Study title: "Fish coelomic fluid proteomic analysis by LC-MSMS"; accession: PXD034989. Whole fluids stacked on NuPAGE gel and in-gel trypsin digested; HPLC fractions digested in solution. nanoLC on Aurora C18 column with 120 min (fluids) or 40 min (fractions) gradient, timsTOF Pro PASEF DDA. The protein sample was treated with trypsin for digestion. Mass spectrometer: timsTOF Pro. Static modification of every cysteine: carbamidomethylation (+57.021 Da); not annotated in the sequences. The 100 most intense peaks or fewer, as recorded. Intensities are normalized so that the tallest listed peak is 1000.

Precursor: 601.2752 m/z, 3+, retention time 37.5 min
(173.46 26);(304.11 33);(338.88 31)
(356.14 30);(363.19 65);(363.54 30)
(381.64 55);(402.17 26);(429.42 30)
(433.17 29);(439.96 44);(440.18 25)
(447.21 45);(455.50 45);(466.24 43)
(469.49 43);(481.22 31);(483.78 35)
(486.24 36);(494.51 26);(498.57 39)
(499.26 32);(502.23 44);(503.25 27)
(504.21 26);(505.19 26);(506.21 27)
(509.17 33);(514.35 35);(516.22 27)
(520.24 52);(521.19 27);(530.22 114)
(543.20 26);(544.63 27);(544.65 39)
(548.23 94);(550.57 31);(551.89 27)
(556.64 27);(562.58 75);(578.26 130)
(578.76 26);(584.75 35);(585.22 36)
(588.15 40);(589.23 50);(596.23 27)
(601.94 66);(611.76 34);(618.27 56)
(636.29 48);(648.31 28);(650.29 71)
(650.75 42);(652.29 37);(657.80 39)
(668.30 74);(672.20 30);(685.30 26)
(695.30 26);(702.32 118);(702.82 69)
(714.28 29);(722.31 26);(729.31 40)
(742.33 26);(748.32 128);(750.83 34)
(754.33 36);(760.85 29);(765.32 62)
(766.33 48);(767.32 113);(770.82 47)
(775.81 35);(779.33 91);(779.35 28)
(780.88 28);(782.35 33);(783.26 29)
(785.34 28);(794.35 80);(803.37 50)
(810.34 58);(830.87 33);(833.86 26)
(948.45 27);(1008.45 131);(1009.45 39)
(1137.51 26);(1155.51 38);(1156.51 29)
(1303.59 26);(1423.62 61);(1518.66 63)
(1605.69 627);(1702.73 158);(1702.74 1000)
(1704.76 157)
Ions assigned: SDT internal at 304.11 | y3 at 363.19 | y8++ at 447.21 | y5-H2O at 503.25 | FDKE internal at 520.24 | PSDTF internal at 548.23 | y10++ at 578.26 | y6-H2O at 618.27 | y6 at 636.29 | PSDTFF internal at 695.30 | y12++ at 702.32 | y12++ 13C at 702.82 | y13-H2O++ at 750.83 | y7 at 765.32 | y7 13C at 766.33 | y14-H2O++ at 794.35 | y9 at 1008.45 | y9 13C at 1009.45 | y10-H2O at 1137.51 | y10 at 1155.51 | y10 13C at 1156.51 | y13 at 1518.66 | y14 at 1605.69 | y15 at 1702.74
Proposed sequence: VPSDTFFDKEDGTTDK
Probability: 0.99
Molecular formula: C78H116N18O31 | Precursor error: -0.9 ppm | Bonds covered: 10 of 15 | Observed mass: 1800.804 Da